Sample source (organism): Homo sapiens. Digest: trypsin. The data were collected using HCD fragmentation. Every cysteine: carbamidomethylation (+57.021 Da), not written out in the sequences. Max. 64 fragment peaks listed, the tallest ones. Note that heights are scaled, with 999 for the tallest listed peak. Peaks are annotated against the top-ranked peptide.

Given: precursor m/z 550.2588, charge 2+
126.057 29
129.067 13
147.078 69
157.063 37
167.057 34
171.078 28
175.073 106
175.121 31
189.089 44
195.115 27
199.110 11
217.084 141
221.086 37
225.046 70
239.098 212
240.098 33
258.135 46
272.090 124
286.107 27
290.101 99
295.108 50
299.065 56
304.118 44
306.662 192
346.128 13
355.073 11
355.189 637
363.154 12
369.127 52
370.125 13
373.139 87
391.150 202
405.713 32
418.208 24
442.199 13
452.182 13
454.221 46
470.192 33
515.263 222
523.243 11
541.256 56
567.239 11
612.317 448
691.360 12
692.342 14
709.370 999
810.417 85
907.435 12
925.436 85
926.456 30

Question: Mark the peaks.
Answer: 175.121 (y1 +R), 418.208 (y4 +GGE), 515.263 (y5 +P), 258.135 (y5++), 612.317 (y6 +P), 306.662 (y6++), 709.370 (y7 +P), 355.189 (y7++), 810.417 (y8 +T), 405.713 (y8++), 175.073 (b2 +SS), 290.101 (b3 +D), 391.150 (b4 +T), 691.360 (y7-H2O), 692.342 (y7-NH3), 907.435 (y9-H2O), 454.221 (y9-H2O++), 157.063 (b2-H2O), 272.090 (b3-H2O), 373.139 (b4-H2O), 470.192 (b5-H2O), 147.078 (a2), 363.154 (a4), 541.256 (precursor-H2O++), 189.089 (internal DT-CO), 195.115 (internal PP), 199.110 (internal TP), 217.084 (internal DT), 286.107 (internal SDT-H2O), 304.118 (internal SDT)

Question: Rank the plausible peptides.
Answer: SSDTPPPGGER, probability 99%